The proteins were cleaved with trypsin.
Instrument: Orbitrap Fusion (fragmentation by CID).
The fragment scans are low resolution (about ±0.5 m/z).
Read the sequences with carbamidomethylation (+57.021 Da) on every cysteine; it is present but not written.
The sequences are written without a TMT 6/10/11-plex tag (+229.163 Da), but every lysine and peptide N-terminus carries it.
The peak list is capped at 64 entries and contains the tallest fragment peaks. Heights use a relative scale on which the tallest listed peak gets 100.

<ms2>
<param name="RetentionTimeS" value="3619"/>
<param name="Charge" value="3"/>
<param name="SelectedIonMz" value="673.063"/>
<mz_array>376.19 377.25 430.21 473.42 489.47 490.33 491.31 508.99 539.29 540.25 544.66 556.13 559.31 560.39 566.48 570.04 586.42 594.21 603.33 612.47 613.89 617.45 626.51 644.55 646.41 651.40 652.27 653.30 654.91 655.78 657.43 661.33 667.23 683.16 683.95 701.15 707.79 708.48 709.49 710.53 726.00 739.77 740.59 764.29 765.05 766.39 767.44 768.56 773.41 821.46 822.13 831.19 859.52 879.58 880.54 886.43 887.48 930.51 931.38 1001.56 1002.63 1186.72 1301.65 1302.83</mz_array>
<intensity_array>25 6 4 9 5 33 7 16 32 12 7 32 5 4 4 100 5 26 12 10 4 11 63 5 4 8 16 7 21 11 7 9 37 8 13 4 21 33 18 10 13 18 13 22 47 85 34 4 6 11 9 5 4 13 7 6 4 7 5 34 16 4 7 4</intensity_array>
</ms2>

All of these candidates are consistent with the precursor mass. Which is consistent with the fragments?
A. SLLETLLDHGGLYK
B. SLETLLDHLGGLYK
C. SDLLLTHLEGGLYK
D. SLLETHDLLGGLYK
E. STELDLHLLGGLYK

B, SLETLLDHLGGLYK. The matched b and y ions number 14 for A, 19 for B, 10 for C, 14 for D and 12 for E.

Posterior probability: 99%
Peaks accounted for:
- 376.19: y1
- 377.25: y1 M+1
- 430.21: b2
- 508.99: y7++
- 539.29: y2
- 540.25: y2 M+1
- 559.31: b3
- 566.48: y8++
- 570.04: b8++
- 613.89: y9-H2O++
- 617.45: b9-H2O++
- 626.51: b9++
- 652.27: y3
- 653.30: y3 M+1
- 654.91: b10++
- 667.23: parent-H2O+++
- 739.77: b12++
- 766.39: y5
- 767.44: y5 M+1
- 773.41: b5
- 821.46: b13++
- 879.58: y6
- 880.54: y6 M+1
- 886.43: b6
- 887.48: b6 M+1
- 1001.56: b7
- 1002.63: b7 M+1